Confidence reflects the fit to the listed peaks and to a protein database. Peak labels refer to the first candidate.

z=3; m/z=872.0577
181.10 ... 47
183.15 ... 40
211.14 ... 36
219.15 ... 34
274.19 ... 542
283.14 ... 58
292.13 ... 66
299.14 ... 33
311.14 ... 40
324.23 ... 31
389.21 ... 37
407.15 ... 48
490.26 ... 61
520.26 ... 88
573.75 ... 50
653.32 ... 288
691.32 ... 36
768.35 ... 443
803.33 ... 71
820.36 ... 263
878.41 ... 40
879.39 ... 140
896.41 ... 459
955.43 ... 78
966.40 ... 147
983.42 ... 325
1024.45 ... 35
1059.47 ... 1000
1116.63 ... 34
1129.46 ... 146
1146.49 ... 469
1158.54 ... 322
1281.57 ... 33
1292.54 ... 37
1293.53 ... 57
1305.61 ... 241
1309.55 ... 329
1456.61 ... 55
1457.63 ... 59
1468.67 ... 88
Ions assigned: 1059.47 = y8 | 274.19 = y2 | 1146.49 = b9 | 896.41 = y7 | 768.35 = y6 | 1309.55 = b10 | 983.42 = b8 | 1158.54 = y9 | 653.32 = y5 | 820.36 = b7 | 1305.61 = y10 | 966.40 = b8-NH3 | 1129.46 = b9-NH3 | 879.39 = y7-NH3 | 1468.67 = y11 | 520.26 = b4 | 955.43 = a8 | 803.33 = b7-NH3 | 292.13 = internal-YQ | 490.26 = y4 | 283.14 = internal-YF-CO | 1456.61 = b11 | 407.15 = internal-NEY | 311.14 = internal-YF | 389.21 = y3 | 691.32 = b6
Potential peptides:
1) PFFQGNEYYYFVYQDYTDVR: 99%
Modifications: none
Calculated mass: 2613.1489 Da
Residues the ladder does not order: P1-Q4, G5-N6, V19-R20

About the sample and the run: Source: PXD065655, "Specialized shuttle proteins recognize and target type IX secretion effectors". Organism(s): Flavobacterium johnsoniae. Recorded for this sample: strain: CJ1827 (streptomycin-resistant derivative of ATCC 17061); material: cell lysate; medium: Casitone Yeast Extract (CYE); extract: anti-GFP co-immunoprecipitation after DSSO cross-linking. Digestion protease: trypsin. Source instrument: Q Exactive Plus. Charge deconvolution was applied to those fragments whose charge was readable.